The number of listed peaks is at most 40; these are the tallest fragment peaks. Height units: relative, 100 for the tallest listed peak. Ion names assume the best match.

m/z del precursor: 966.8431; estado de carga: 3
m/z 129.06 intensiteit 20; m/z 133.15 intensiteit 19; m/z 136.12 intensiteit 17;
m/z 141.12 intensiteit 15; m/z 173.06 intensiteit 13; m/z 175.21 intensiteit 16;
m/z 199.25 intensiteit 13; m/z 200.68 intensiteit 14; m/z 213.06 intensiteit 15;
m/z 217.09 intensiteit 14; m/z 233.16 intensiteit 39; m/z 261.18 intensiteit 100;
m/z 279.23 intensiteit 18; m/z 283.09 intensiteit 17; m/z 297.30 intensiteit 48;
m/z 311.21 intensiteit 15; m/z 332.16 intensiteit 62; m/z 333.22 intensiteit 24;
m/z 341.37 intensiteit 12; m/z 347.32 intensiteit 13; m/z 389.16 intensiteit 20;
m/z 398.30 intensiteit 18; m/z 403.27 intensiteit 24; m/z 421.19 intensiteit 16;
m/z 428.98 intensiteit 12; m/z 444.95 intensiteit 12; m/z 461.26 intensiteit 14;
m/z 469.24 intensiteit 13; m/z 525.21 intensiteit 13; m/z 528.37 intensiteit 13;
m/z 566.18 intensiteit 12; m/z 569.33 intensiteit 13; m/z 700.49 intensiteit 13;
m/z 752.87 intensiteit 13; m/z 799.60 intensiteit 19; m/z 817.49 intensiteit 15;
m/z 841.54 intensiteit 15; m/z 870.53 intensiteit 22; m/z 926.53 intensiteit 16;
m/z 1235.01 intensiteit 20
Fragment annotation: 175.21 [y1], 700.49 [y6], 799.60 [y7], 870.53 [y8], 1235.01 [y24(2+)], 261.18 [b2], 332.16 [b3], 528.37 [b5], 233.16 [a2], 403.27 [a4]
What it could be:
1. FLAVPAAASWAEAATEVTEIAVFGAHLR, highly likely
Calculated monoisotopic mass: 2897.5076 Da; Precursor error: -0.0 ppm; Neutral mass: 2897.507 Da

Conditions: Sample source (organism): Mycolicibacterium smegmatis. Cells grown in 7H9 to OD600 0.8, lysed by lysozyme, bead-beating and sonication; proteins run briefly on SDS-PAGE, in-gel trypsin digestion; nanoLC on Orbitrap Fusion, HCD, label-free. Recorded for this sample: material: whole cells; medium: Middlebrook 7H9; time: mid-exponential phase (OD600 0.8); genotype: wild type. The peptides come from proteins digested with trypsin. The measurements were made on Orbitrap Fusion. MS2 resolution: low (0.5 m/z tolerance).